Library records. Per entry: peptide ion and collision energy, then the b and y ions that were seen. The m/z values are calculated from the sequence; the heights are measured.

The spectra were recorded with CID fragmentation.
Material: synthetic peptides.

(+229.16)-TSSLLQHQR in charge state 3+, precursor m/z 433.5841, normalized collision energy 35
175.119	120	y1
220.622	140	y3 2+
284.651	50	y4 2+
303.178	260	y2
331.218	40	b1
341.193	90	y5 2+
397.735	110	y6 2+
440.236	529	y3
441.251	110	y7 2+
484.767	180	y8 2+
498.787	190	b7 2+
505.282	180	b3
562.817	140	b8 2+
568.295	999	y4
618.366	240	b4
681.379	110	y5
731.450	130	b5
794.463	10	y6
859.509	80	b6

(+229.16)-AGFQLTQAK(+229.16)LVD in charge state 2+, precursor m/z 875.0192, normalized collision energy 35
301.207	70	b1
346.197	10	y3
358.229	50	b2
502.303	10	y7 2+
505.297	60	b3
622.874	10	y9 2+
633.356	160	b4
696.408	20	y10 2+
702.424	689	b9 2+
703.455	559	y4
746.440	120	b5
758.966	859	b10 2+
774.492	140	y5
808.500	999	b11 2+
847.488	140	b6
902.551	40	y6
975.546	110	b7
1003.599	140	y7
1046.583	90	b8
1116.683	90	y8
1244.741	50	y9
1391.810	20	y10
1448.831	70	y11

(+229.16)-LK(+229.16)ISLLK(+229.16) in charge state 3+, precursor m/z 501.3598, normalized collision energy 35
188.642	60	y1 2+
245.184	20	y2 2+
343.254	260	b1
345.242	240	y4 2+
350.760	999	b2 2+
376.276	649	y1
407.302	889	b3 2+
450.818	999	b4 2+
489.360	719	y2
507.360	569	b5 2+
563.902	639	b6 2+
580.413	629	y6 2+
602.444	410	y3
689.476	749	y4
700.512	50	b2
802.560	250	y5
813.596	30	b3
900.628	50	b4
1013.712	60	b5
1126.796	70	b6

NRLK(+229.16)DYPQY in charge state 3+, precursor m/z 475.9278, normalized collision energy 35
182.081	140	y1
271.151	10	b2
371.250	40	b4 2+
407.193	240	y3
428.764	80	b5 2+
510.295	589	b6 2+
558.822	50	b7 2+
570.256	50	y4
578.316	40	y7 2+
622.851	999	b8 2+